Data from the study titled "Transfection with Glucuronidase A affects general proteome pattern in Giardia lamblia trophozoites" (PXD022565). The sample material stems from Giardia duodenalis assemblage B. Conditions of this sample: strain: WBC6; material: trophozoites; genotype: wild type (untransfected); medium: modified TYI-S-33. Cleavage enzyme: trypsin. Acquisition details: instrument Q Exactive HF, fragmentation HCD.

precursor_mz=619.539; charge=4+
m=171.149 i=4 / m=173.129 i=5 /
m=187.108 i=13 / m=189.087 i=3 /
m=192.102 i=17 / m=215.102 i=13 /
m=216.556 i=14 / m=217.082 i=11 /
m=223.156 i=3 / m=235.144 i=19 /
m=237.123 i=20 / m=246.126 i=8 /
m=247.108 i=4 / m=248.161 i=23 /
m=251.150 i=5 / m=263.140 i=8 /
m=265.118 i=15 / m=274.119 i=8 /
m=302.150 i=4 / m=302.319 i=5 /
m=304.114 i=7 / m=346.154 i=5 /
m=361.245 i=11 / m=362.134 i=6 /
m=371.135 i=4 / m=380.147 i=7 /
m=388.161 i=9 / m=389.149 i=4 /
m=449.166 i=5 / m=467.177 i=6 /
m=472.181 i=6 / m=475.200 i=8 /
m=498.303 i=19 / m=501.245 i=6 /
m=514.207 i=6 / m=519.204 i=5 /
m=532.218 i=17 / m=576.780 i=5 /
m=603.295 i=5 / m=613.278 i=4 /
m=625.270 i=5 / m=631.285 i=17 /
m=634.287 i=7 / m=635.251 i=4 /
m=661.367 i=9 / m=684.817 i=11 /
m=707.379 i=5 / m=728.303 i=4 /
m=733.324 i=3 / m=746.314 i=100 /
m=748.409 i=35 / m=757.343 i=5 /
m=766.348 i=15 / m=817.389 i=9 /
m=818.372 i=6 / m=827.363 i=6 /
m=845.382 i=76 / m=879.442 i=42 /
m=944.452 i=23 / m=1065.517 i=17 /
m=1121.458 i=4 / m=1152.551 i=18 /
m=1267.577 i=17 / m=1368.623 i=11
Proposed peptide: KGC(cam)EGVDVVYTDSWMSYHITK [99%]
Formula: C109H163N27O35S2 | Monoisotopic mass: 2474.1246 Da | Matched intensity: 83% | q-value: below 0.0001 | Organism: Giardia duodenalis | Neutral mass: 2474.127 Da | Order taken from the database: K1-C3, M15-S16, T20-K21
Assigned peaks: 187.108 = internal VD-CO | 189.087 = internal TD-CO | 215.102 = internal VD | 217.082 = internal TD | 223.156 = internal HI-CO | 235.144 = internal VY-CO | 237.123 = internal YT-CO | 246.126 = internal SW-CO | 247.108 = internal YT-H2O | 248.161 = y2 | 251.150 = internal HI | 263.140 = internal VY | 265.118 = internal YT | 274.119 = internal SW | 304.114 = internal TDS | 346.154 = b3 | 361.245 = y3 | 362.134 = internal YTD-H2O | 380.147 = internal YTD | 388.161 = internal SYH | 467.177 = internal YTDS | 475.200 = b4 | 498.303 = y4 | 501.245 = internal SYHI | 514.207 = b5-H2O | 519.204 = internal MSYH | 532.218 = b5 | 576.780 = y9++ | 603.295 = a6 | 613.278 = b6-H2O | 631.285 = b6 | 634.287 = y10++ | 661.367 = y5 | 684.817 = y11++ | 728.303 = b7-H2O | 746.314 = b7 | 757.343 = y12-H2O++ | 766.348 = y12++ | 817.389 = a8 | 845.382 = b8 | 879.442 = y7 | 944.452 = b9 | 1065.517 = y8 | 1152.551 = y9 | 1267.577 = y10 | 1368.623 = y11